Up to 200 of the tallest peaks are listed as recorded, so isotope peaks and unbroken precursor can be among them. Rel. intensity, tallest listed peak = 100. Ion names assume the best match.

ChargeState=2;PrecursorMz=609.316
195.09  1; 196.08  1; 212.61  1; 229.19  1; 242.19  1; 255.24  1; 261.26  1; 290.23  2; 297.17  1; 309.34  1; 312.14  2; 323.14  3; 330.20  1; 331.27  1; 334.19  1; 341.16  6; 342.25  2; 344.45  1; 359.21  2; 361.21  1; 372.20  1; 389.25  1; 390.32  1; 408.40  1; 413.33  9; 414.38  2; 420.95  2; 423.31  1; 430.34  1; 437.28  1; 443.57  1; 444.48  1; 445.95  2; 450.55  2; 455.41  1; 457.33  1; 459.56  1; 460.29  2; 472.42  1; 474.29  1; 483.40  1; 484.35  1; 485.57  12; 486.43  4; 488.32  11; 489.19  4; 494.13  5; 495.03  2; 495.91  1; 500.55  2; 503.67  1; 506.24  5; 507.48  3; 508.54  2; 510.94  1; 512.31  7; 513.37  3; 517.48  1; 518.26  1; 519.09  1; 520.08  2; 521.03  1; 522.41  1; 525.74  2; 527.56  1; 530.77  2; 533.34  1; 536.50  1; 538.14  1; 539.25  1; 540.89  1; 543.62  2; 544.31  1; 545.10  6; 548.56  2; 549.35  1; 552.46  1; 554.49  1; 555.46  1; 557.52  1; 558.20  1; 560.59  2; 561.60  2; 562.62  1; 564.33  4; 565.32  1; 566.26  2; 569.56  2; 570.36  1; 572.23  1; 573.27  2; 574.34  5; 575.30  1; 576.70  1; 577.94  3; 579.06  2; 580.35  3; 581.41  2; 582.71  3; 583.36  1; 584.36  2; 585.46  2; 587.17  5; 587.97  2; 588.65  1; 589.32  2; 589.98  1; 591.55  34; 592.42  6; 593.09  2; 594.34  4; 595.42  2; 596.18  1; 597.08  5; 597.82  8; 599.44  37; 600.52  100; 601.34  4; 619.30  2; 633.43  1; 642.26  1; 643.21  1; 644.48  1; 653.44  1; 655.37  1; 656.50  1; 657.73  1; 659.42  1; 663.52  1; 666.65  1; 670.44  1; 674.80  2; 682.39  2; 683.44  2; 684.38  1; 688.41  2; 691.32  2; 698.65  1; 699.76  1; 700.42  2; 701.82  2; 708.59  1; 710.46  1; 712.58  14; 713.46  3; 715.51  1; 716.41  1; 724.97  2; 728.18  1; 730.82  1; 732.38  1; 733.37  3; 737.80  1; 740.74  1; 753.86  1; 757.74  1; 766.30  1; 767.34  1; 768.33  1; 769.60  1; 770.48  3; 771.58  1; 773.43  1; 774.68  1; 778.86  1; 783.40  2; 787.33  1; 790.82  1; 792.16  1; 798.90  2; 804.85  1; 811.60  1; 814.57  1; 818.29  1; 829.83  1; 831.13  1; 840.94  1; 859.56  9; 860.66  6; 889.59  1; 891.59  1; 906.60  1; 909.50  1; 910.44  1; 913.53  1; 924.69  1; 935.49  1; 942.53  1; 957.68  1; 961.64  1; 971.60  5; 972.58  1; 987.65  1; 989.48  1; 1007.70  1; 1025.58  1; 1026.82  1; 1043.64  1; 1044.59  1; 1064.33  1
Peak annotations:
| m/z | ion |
|---|---|
| 413.33 | y3 |
| 512.31 | y4 |
| 599.44 | y5 |
| 712.58 | y6 |
| 859.56 | y7 |
| 359.21 | b3 |
| 506.24 | b4 |
| 485.57 | y8-H2O²⁺ |
| 341.16 | b3-H2O |
| 488.32 | b4-H2O |
| 600.52 | prec-H2O²⁺ |
| 414.38 | y3 isotope |
| 513.37 | y4 isotope |
| 713.46 | y6 isotope |
| 860.66 | y7 isotope |
Match: ETQFISVTHR
Reliability: near certain, 99%
Alternatives: none
Molecular formula: C53H84N16O17
Theoretical neutral mass: 1216.6200 Da
Explained intensity: 42%
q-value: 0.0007
Protein match: Chromosome partition protein Smc (smc, A0AB74R098)
Position in protein: 1137-1146
Taxon: Clostridioides difficile
Neutral mass: 1216.617 Da
Order not fixed by the main ion series: E1-Q3, T8-R10

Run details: The sample originates from Clostridioides difficile 050-P50-2011. Recorded for this sample: material: cells (cytoplasmic proteome); genotype: wild type; treatment: low iron; dose: 0.2 µM iron; time: exponential growth phase; medium: Clostridium difficile minimal medium (CDMM). Digestion: trypsin. The instrument in this experiment was LTQ Orbitrap Elite; ions were fragmented by CID. The fragment scans are low resolution (about ±0.5 m/z).